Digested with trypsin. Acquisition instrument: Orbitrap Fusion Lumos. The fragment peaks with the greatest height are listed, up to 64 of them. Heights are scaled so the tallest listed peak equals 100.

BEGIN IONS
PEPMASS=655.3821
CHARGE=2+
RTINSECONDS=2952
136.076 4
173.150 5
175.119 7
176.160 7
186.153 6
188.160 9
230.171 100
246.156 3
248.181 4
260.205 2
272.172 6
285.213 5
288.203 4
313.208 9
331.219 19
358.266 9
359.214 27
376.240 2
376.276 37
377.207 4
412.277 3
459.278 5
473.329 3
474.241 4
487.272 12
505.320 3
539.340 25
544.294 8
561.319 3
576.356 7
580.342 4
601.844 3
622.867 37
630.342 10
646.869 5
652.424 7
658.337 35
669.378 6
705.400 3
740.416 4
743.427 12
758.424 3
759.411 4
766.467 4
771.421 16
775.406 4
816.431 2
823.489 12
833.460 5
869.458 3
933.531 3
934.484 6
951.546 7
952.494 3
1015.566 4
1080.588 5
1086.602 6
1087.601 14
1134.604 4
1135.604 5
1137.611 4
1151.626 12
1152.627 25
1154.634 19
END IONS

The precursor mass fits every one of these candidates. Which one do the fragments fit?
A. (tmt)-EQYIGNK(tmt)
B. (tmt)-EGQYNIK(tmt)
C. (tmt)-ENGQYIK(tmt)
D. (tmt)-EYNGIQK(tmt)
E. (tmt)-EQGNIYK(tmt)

E.

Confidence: very high, 99%
Labelled peaks: 376.276 y1, 539.340 y2, 652.424 y3, 766.467 y4, 823.489 y5, 951.546 y6, 359.214 b1, 487.272 b2, 544.294 b3, 658.337 b4, 771.421 b5, 934.484 b6, 358.266 y1-H2O, 331.219 a1, 459.278 a2, 630.342 a4, 743.427 a5, 646.869 p-NH3 2+, 136.076 imm. Y, 230.171 whole tag